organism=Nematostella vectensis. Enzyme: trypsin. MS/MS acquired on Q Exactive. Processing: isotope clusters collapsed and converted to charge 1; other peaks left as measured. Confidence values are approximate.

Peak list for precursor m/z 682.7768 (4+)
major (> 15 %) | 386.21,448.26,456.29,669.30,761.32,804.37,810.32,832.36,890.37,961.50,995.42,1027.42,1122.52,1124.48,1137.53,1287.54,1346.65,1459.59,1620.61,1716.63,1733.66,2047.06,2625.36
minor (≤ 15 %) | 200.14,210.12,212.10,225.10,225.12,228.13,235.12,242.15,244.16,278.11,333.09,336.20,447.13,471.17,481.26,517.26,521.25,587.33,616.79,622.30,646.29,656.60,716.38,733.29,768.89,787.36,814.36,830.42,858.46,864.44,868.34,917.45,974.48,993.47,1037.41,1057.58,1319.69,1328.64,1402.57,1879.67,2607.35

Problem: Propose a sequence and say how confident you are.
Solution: VVHSMDYYNC(cam)GDYPHEDEMPNR (prob. 99%)

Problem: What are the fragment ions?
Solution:
212.10  int(PN)
225.10  int(HS)
235.12  int(PH)
278.11  int(YN)
333.09  int(C(cam)GD)
336.20  b3+
386.21  y3+
447.13  int(NC(cam)GD)
471.17  int(HSMD)
517.26  y4+
646.29  y5+
656.60  b16+++
669.30  b6+
761.32  y6+
804.37  a7+
810.32  y13++
814.36  b7-H2O+
832.36  b7+
890.37  y7+
995.42  b8+
1027.42  y8+
1124.48  y9+
1287.54  y10+
1402.57  y11+
1459.59  y12+
1716.63  y14-NH3+
1733.66  y14+

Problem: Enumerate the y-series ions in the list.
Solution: y3, y4, y5, y6, y7, y8, y9, y10, y11, y12, y13 and y14.

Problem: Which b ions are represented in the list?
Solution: b3, b6, b7, b8 and b16.

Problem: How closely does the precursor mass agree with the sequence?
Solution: The error is -0.3 ppm relative to the theoretical m/z of 682.7770.

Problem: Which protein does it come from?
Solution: Ars2/serrate-like protein (NEMVEDRAFT_v1g239938, A7RQB5), residues 921 to 942.